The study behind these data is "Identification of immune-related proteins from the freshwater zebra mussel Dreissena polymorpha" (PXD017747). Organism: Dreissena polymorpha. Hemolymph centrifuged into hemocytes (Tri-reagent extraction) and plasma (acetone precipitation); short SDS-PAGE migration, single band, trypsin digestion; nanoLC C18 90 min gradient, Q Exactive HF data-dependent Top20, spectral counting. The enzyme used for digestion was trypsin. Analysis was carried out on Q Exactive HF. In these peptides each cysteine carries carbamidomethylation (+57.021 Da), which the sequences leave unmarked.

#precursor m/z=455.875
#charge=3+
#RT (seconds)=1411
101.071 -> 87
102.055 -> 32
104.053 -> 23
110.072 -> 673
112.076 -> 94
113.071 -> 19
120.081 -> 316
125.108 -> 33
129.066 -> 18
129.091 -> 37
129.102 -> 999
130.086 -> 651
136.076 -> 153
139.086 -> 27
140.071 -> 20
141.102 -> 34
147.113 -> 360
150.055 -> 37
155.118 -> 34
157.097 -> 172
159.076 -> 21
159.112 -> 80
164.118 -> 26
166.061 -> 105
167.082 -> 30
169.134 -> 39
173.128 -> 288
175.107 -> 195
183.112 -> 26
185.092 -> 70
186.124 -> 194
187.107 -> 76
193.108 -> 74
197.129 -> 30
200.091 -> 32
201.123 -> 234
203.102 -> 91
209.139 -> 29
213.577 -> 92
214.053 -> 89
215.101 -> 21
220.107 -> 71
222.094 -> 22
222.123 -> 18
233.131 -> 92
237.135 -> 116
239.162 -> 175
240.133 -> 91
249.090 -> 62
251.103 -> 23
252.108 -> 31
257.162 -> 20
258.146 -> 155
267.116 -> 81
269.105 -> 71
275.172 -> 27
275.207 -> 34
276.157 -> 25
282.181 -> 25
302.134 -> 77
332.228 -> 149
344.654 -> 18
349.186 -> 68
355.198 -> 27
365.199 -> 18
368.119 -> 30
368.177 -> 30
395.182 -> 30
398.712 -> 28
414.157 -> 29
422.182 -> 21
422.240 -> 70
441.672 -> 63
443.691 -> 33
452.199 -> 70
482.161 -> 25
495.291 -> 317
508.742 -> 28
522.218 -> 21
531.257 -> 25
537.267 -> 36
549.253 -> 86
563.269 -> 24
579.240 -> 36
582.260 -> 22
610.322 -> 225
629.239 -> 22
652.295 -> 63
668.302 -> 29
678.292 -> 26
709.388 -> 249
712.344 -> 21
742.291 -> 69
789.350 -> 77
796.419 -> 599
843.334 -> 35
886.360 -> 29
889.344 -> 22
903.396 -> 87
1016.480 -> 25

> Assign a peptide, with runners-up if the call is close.
1. TTM[Oxidation]INHDDFQK, probability 99%

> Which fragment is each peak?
{"imm Q": 101.071, "imm M": 104.053, "imm H": 110.072, "imm F": 120.081, "y1-H2O": 129.102, "y1-NH3": 130.086, "y1": 147.113, "a2": 175.107, "b2-H2O": 185.092, "b2": 203.102, "y2-H2O": 257.162, "y2-NH3": 258.146, "y2": 275.172, "int HDD": 368.119, "y6 2+": 395.182, "y3": 422.240, "y7-NH3 2+": 443.691, "y7 2+": 452.199, "int NHDD": 482.161, "y8 2+": 508.742, "y4": 537.267, "y9 2+": 582.260, "y5": 652.295, "y6": 789.350, "y7-NH3": 886.360, "y7": 903.396, "y8": 1016.480}
Likely co-fragmented peptide: LSVDYGKK (2+, m/z 455.26): b2 201.123, y2 275.207, y3 332.228, y4 495.291, y5 610.322, y6 709.388, y7 796.419